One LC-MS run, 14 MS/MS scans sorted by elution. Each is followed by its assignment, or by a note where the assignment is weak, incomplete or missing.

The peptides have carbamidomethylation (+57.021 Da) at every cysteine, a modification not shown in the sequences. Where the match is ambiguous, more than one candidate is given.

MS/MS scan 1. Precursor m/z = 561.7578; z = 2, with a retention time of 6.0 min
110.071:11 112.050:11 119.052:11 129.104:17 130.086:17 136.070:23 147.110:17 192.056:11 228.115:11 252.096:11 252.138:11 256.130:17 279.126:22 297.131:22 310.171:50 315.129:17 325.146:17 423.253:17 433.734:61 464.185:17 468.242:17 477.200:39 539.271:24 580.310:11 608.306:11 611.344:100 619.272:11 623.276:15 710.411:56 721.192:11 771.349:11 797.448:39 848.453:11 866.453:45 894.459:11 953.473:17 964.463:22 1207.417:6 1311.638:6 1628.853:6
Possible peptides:
1. ASS[+79.9663]SVSTLYK, 0.80
2. ASSS[+79.9663]VSTLYK, 0.10
3. AS[+79.9663]SSVSTLYK, 0.10
Observed mass: 1121.501 Da
Fragment assignments under the best match:
129.104 y1-H2O
130.086 y1-NH3
310.171 y2
315.129 b4-H3PO4
423.253 y3
433.734 y8-H3PO4 2+
611.344 y5
710.411 y6
797.448 y7
866.453 y8-H3PO4

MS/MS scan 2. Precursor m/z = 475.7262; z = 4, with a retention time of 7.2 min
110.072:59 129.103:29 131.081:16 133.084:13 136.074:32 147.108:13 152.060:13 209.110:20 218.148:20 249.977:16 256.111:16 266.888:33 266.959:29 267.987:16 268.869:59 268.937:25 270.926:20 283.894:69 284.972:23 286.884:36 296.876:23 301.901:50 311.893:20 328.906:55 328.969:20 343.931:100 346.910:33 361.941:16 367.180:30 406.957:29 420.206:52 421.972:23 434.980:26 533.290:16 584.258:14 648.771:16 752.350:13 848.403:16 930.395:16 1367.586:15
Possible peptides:
1. SAAHASLNHYDEALSDAK, 0.90
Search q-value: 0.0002
Observed mass: 1898.876 Da
Fragment assignments:
110.072 imm. H
129.103 y1-H2O
131.081 a2
136.074 imm. Y
218.148 y2
420.206 y4
533.290 y5
584.258 b11 2+
648.771 b12 2+
848.403 y8
1367.586 b13

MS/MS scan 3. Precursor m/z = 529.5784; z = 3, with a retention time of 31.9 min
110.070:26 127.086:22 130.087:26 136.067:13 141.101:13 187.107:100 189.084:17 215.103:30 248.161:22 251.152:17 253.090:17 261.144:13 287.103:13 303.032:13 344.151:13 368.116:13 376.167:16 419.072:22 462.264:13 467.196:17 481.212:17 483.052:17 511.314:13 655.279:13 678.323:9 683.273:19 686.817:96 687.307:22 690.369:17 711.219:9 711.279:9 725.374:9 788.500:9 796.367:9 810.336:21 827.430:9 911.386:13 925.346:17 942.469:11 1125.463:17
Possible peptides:
1. DVTDVDDHLDDVTK, 0.90
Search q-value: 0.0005
Observed mass: 1585.713 Da
Fragment assignments:
110.070 imm. H
130.087 y1-NH3
187.107 a2
215.103 b2
248.161 y2
251.152 HL internal
686.817 y12 2+
690.369 y6
827.430 y7
1125.463 b10

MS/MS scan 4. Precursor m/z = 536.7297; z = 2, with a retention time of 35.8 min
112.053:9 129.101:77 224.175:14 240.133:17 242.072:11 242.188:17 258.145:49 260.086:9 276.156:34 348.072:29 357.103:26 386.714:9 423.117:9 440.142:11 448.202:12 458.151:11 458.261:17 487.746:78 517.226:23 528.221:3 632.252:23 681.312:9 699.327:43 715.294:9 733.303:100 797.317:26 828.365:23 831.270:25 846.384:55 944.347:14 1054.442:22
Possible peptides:
1. KLTDS[+79.9663]GDEK, 0.99
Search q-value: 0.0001
Observed mass: 1071.445 Da
Fragment assignments:
129.101 y1-H2O
224.175 b2-H2O
242.188 b2
258.145 y2-H2O
276.156 y2
357.103 y6-NH3 2+
448.202 y4
458.261 b4
487.746 precursor-H3PO4 2+
517.226 y5-H3PO4
528.221 precursor-NH3 2+
632.252 y6-H3PO4
699.327 b7-H3PO4
733.303 y7-H3PO4
797.317 b7
828.365 b8-H3PO4
831.270 y7
846.384 y8-H3PO4
944.347 y8

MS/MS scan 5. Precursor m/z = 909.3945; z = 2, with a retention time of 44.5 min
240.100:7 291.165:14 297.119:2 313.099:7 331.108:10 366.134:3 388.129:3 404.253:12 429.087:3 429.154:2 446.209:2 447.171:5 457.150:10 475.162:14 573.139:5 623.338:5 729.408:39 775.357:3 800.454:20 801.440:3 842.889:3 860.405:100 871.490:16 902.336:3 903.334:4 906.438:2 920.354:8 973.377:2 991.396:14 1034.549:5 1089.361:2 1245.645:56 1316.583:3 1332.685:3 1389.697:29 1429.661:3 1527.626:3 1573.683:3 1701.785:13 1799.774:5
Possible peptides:
1. T[+79.9663]SCGSPNYAAPEVISGK, 0.55
2. TS[+79.9663]CGSPNYAAPEVISGK, 0.40
Observed mass: 1816.774 Da
Fragment assignments under the best match:
291.165 y3
331.108 b3-H3PO4
388.129 b4-H3PO4
404.253 y4
429.087 b3
475.162 b5-H3PO4
573.139 b5
623.338 y12 2+
729.408 y7
775.357 y15 2+
800.454 y8
860.405 precursor-H3PO4 2+
871.490 y9
920.354 b9-H3PO4
991.396 b10-H3PO4
1034.549 y10
1089.361 b10
1245.645 y12
1316.583 b13-H3PO4
1332.685 y13
1389.697 y14
1429.661 b14-H3PO4
1527.626 b14
1573.683 b16-H3PO4

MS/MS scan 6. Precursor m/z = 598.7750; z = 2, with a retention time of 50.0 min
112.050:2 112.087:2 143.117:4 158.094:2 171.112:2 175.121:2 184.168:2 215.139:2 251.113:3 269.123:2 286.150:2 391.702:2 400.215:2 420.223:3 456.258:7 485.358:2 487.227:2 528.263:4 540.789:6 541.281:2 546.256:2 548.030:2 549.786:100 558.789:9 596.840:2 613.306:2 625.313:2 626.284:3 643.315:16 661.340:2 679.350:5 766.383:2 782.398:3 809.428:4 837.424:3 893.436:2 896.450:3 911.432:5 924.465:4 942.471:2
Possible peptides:
1. AVERPGS[+79.9663]SASR, 0.95
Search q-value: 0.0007
Observed mass: 1195.535 Da
Fragment assignments:
112.087 imm. R-NH3
143.117 a2
158.094 y1-NH3
171.112 b2
175.121 y1
286.150 ER internal
400.215 y8-H3PO4 2+
420.223 y4
456.258 b4
546.256 y6-H3PO4
549.786 precursor-H3PO4 2+
643.315 y7-H3PO4
679.350 b7-H3PO4
766.383 b8-H3PO4
837.424 b9-H3PO4
924.465 b10-H3PO4

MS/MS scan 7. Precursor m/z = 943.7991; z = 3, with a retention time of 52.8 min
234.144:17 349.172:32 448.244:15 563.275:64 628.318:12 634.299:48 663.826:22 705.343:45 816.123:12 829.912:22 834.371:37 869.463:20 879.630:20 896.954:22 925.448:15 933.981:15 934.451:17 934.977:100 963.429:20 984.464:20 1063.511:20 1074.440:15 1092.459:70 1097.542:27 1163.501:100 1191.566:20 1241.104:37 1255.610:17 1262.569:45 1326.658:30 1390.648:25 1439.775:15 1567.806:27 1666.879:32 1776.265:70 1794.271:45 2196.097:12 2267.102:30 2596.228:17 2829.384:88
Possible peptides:
1. KDQEGQAQVLSAALQVAEEEAADVDSK, 0.99
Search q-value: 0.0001
Observed mass: 2828.375 Da
Fragment assignments:
234.144 y2
349.172 y3
448.244 y4
563.275 y5
628.318 b12 2+
634.299 y6
663.826 b13 2+
705.343 y7
834.371 y8
869.463 b17 2+
933.981 b18 2+
963.429 y9
984.464 b9
1074.440 y10-H2O
1092.459 y10
1097.542 b10
1163.501 y11
1191.566 b23 2+
1241.104 b24 2+
1255.610 b12
1262.569 y12
1326.658 b13
1390.648 y13
1439.775 b14
1567.806 b15
1666.879 b16
2196.097 b21
2267.102 b22
2596.228 b25

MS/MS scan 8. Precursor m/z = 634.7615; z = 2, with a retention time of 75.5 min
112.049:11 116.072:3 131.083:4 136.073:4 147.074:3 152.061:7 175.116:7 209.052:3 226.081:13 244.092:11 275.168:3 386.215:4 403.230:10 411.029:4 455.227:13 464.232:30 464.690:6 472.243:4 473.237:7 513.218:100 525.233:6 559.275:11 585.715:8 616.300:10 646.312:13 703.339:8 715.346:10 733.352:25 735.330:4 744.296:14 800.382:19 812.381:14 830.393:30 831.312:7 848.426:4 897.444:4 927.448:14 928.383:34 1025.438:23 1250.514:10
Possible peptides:
1. ENPPSSSS[+79.9663]VER, 0.80
2. ENPPSSS[+79.9663]SVER, 0.10
Observed mass: 1267.508 Da
Fragment assignments under the best match:
175.116 y1
226.081 b2-H2O
244.092 b2
403.230 y3
464.232 y9-H3PO4 2+
464.690 y8 2+
472.243 y4-H3PO4
513.218 y9 2+
525.233 b5
559.275 y5-H3PO4
646.312 y6-H3PO4
733.352 y7-H3PO4
744.296 y6
830.393 y8-H3PO4
831.312 y7
927.448 y9-H3PO4
928.383 y8
1025.438 y9

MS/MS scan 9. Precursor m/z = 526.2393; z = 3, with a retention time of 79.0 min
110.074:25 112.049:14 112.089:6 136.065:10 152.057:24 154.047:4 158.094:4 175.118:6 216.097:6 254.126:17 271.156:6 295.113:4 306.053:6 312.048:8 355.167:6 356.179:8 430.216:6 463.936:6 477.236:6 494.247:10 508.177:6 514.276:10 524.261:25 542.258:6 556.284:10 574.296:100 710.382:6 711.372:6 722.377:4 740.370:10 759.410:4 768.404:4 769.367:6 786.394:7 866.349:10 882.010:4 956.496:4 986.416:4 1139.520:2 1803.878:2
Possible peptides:
1. NRPSS[+79.9663]PFHPSQSR, 0.80
2. NRPS[+79.9663]SPFHPSQSR, 0.15
Observed mass: 1575.696 Da
Fragment assignments under the best match:
110.074 imm. H
158.094 y1-NH3
175.118 y1
216.097 SQ internal
254.126 b2-NH3
271.156 b2
356.179 y6 2+
477.236 y4
524.261 b5-H3PO4
556.284 y5-H2O
574.296 y5
866.349 b7

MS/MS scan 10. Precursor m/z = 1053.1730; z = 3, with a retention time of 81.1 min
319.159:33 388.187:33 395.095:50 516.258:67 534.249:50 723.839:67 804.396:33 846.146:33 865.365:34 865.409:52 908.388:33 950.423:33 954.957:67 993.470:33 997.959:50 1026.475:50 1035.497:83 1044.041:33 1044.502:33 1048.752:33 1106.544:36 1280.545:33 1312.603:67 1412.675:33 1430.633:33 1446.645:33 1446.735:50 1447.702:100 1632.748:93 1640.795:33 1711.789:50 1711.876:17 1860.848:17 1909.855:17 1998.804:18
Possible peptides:
1. DAVTFPGFVDTVYLDAPNELQFDNGLGDK, 0.90
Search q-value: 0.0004
Observed mass: 3156.497 Da
Fragment assignments:
319.159 y3
534.249 b5
723.839 y13 2+
865.409 y8
954.957 y17 2+
993.470 y9
1106.544 y10
1412.675 b13
1632.748 y15
1640.795 b15
1711.789 b16

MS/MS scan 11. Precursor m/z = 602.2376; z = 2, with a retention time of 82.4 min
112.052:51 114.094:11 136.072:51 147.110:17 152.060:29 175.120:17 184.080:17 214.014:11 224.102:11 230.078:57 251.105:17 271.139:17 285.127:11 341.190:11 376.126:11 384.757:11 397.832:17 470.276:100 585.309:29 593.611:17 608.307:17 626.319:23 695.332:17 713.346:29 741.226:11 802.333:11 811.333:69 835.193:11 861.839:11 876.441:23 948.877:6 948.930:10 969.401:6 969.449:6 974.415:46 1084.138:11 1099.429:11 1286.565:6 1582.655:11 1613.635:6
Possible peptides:
1. NDYSSS[+79.9663]PPTR, 0.70
2. NDYSS[+79.9663]SPPTR, 0.25
Observed mass: 1202.461 Da
Fragment assignments under the best match:
175.120 y1
230.078 b2
470.276 y4
626.319 y6-H3PO4
713.346 y7-H3PO4
811.333 y7
974.415 y8

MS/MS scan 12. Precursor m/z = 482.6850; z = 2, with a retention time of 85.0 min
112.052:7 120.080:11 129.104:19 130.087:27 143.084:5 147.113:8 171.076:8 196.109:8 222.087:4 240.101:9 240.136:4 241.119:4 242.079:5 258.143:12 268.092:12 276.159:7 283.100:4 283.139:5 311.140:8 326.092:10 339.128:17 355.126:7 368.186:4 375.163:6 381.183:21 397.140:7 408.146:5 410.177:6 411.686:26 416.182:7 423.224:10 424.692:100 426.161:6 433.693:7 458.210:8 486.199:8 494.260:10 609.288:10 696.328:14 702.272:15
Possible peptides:
1. S[+79.9663]TSDAFEK, 0.65
2. ST[+79.9663]SDAFEK, 0.30
Observed mass: 963.355 Da
Fragment assignments under the best match:
120.080 imm. F
129.104 y1-H2O
130.087 y1-NH3
147.113 y1
171.076 b2-H3PO4
258.143 y2-H2O
276.159 y2
423.224 y3
433.693 precursor-H3PO4 2+
494.260 y4
609.288 y5
696.328 y6

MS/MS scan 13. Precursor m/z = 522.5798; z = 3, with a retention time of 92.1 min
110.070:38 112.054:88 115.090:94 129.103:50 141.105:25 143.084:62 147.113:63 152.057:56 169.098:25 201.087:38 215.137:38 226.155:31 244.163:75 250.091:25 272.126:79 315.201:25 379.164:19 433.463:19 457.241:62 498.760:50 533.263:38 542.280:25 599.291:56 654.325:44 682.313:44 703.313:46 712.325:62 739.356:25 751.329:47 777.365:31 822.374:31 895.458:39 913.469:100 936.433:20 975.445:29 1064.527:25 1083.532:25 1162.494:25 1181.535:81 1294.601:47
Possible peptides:
1. AAEIST[+79.9663]PERTDAPK, 0.95
Observed mass: 1564.718 Da
Fragment assignments:
129.103 y1-H2O
143.084 b2
147.113 y1
169.098 AP internal
201.087 AE internal
226.155 y2-H2O
244.163 y2
272.126 b3
315.201 y3
457.241 y8 2+
498.760 y9-H3PO4 2+
542.280 y10-H3PO4 2+
703.313 y12-H2O 2+
712.325 y12 2+
895.458 y8-H2O
913.469 y8
1083.532 y10-H3PO4
1181.535 y10
1294.601 y11

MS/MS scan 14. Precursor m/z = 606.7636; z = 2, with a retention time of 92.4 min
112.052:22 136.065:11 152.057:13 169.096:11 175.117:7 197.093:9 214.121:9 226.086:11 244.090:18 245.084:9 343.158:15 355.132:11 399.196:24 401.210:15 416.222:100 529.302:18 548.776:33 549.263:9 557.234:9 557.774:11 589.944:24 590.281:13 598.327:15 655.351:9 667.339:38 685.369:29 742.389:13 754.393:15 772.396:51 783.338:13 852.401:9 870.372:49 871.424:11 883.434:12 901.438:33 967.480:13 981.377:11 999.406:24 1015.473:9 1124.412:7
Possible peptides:
1. VNESSS[+79.9663]LPGSR, 0.95
Observed mass: 1211.513 Da
Fragment assignments:
175.117 y1
197.093 b2-NH3
214.121 b2
244.090 NE internal
343.158 b3
399.196 y4-NH3
416.222 y4
529.302 y5
557.234 y10 2+
557.774 precursor-H3PO4 2+
598.327 y6-H3PO4
685.369 y7-H3PO4
772.396 y8-H3PO4
783.338 y7
870.372 y8
901.438 y9-H3PO4
981.377 y9-H2O
999.406 y9
1015.473 y10-H3PO4

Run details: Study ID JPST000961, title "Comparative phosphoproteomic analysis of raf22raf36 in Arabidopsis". The sample was obtained from Arabidopsis thaliana. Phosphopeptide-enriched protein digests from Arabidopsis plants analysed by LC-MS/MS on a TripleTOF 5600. Digestion enzyme: trypsin. The instrument used was TripleTOF 5600.